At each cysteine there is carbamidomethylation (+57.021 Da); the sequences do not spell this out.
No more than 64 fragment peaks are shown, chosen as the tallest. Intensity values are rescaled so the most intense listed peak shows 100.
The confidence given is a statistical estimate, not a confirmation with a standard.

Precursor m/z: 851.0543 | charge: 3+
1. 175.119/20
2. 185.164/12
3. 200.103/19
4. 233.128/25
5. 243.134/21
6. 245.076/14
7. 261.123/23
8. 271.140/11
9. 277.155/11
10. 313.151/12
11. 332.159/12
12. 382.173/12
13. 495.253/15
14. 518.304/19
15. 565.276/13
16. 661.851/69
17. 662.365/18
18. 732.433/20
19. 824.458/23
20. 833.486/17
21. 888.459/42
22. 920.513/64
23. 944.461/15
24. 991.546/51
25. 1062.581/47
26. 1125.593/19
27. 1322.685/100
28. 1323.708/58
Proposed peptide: GSDEQM(+15.99)CYLEPYAASTTLTNKR (prob. 90%)
Modified residues: oxidation on M6 | Calculated monoisotopic mass: 2550.1367 Da | Precursor error: +1.7 ppm | Bond coverage: 9 of 21 | Neutral mass: 2550.141 Da
Matched peaks:
- 1322.685: y12
- 661.851: y12(2+)
- 920.513: y8
- 991.546: y9
- 1062.581: y10
- 233.128: internal PY-CO
- 261.123: internal PY
- 243.134: internal LE
- 175.119: y1
- 732.433: y6
- 518.304: y4
- 833.486: y7
- 944.461: y16(2+)
- 245.076: internal DE
- 332.159: internal PYA
- 277.155: internal YL

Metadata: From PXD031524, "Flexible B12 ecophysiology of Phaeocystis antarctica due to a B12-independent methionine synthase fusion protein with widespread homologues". The analysed material came from Phaeocystis antarctica. Digestion protease: trypsin. The instrument in this experiment was Q Exactive.